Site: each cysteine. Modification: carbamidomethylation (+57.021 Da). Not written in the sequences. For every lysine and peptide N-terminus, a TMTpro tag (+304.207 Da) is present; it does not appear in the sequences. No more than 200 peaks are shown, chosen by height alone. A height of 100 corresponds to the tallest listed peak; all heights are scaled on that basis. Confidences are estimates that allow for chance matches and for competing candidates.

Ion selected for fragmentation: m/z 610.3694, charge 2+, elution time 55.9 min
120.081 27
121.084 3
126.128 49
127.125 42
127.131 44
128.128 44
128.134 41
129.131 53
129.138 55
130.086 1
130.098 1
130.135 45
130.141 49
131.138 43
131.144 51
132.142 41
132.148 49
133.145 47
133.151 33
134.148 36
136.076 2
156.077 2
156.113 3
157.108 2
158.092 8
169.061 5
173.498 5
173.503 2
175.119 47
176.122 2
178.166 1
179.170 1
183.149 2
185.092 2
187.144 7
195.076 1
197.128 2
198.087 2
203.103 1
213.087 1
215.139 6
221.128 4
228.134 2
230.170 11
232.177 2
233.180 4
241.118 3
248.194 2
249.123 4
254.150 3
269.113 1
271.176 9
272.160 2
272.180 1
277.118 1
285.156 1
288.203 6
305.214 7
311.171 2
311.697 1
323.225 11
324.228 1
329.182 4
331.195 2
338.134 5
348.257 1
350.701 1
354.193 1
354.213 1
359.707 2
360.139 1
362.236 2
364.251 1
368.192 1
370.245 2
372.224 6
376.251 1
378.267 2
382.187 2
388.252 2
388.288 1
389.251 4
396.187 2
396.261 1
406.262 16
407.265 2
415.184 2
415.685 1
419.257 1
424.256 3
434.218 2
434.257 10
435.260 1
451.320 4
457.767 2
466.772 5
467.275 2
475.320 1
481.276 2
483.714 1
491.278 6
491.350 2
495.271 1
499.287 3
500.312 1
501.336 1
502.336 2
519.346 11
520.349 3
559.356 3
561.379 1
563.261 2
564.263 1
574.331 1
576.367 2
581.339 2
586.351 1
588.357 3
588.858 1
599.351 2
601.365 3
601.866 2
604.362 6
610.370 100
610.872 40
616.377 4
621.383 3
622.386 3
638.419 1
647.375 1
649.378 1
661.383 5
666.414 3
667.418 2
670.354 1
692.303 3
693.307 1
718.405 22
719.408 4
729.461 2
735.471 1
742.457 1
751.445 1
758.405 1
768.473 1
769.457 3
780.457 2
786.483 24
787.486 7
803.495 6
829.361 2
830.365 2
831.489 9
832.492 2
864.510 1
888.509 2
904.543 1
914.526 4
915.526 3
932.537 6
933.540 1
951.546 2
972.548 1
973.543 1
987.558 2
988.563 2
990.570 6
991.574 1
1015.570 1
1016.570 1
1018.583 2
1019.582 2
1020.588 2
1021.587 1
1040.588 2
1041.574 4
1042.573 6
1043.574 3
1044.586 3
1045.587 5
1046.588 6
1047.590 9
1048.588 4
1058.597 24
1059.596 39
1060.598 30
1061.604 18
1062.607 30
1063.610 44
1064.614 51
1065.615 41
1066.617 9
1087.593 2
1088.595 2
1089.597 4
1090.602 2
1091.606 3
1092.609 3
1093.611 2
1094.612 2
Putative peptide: EGLGGLTLR
Confidence: 99%
Calculated monoisotopic mass: 1218.7257 Da; Precursor error: -1.2 ppm; Order not shown by the fragments: none
Assigned peaks: 126.128 -> tag reporter, 127.125 -> tag reporter, 127.131 -> tag reporter, 128.128 -> tag reporter, 128.134 -> tag reporter, 129.131 -> tag reporter, 129.138 -> tag reporter, 130.135 -> tag reporter, 130.141 -> tag reporter, 131.138 -> tag reporter, 131.144 -> tag reporter, 132.142 -> tag reporter, 132.148 -> tag reporter, 133.145 -> tag reporter, 133.151 -> tag reporter, 134.148 -> tag reporter, 157.108 -> y1-H2O, 158.092 -> y1-NH3, 175.119 -> y1, 176.122 -> y1 isotope, 228.134 -> GLG internal, 254.150 -> GLT-H2O internal, 271.176 -> y2-NH3, 272.160 -> GLT internal, 272.180 -> y2-NH3 isotope, 285.156 -> GLGG internal, 288.203 -> y2, 305.214 -> intact tag, 329.182 -> GGLT internal, 372.224 -> y3-NH3, 389.251 -> y3, 406.262 -> a1, 407.265 -> a1 isotope, 434.257 -> b1, 435.260 -> b1 isotope, 491.278 -> b2, 502.336 -> y4, 559.356 -> y5, 576.367 -> a3, 586.351 -> b3-H2O, 599.351 -> y6-NH3, 601.365 -> precursor-H2O^2+, 601.866 -> precursor-H2O^2+ isotope, 604.362 -> b3, 610.370 -> precursor^2+, 610.872 -> precursor^2+ isotope, 616.377 -> y6, 661.383 -> b4, 718.405 -> b5, 719.408 -> b5 isotope, 729.461 -> y7, 768.473 -> y8-H2O, 769.457 -> y8-NH3, 786.483 -> y8, 787.486 -> y8 isotope, 803.495 -> a6, 831.489 -> b6, 832.492 -> b6 isotope, 904.543 -> a7, 914.526 -> b7-H2O, 915.526 -> b7-H2O isotope, 932.537 -> b7, 933.540 -> b7 isotope

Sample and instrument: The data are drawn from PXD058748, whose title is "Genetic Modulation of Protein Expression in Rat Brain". The origin of the sample is Rattus norvegicus. Sample conditions: material: whole brain. Digested with trypsin. Fragmentation was carried out by HCD, with Orbitrap Fusion as the instrument.